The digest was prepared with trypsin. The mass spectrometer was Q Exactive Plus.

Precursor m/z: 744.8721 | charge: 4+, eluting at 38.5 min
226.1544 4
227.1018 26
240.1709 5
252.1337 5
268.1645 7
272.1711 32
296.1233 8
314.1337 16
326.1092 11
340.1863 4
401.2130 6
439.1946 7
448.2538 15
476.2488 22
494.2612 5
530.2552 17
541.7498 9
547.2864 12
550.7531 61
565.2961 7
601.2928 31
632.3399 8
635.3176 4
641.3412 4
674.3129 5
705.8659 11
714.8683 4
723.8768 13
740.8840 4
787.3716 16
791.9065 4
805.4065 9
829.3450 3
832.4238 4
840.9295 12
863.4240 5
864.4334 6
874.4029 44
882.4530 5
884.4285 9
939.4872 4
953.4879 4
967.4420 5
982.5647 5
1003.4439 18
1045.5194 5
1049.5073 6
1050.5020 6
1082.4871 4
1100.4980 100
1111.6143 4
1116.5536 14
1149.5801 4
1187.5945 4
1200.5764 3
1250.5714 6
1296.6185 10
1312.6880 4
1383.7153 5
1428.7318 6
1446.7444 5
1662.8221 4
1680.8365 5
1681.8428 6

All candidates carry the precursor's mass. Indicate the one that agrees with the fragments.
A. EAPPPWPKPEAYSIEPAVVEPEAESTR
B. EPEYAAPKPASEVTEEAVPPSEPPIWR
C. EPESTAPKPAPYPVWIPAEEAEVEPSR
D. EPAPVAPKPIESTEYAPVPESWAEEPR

Final answer: D, EPAPVAPKPIESTEYAPVPESWAEEPR. The number of matched b and y ions is 3 for A, 1 for B, 2 for C and 18 for D.

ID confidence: 0.99
Peak identities:
internal-PK 226.1544
b2 227.1018
internal-APV 268.1645
y2 272.1711
internal-PES-H2O 296.1233
internal-PES 314.1337
internal-PIE 340.1863
y3 401.2130
b5-H2O 476.2488
b5 494.2612
y4 530.2552
y9-H2O++ 541.7498
b6-H2O 547.2864
y9++ 550.7531
b6 565.2961
y5 601.2928
b14-H2O++ 714.8683
b14++ 723.8768
y6 787.3716
b15++ 805.4065
b16++ 840.9295
y7 874.4029
b10-H2O 982.5647
y8 1003.4439
y9-H2O 1082.4871
y9 1100.4980
b11-H2O 1111.6143
y11 1296.6185
b14-H2O 1428.7318
b14 1446.7444
b16-H2O 1662.8221
b16 1680.8365
b16 13C 1681.8428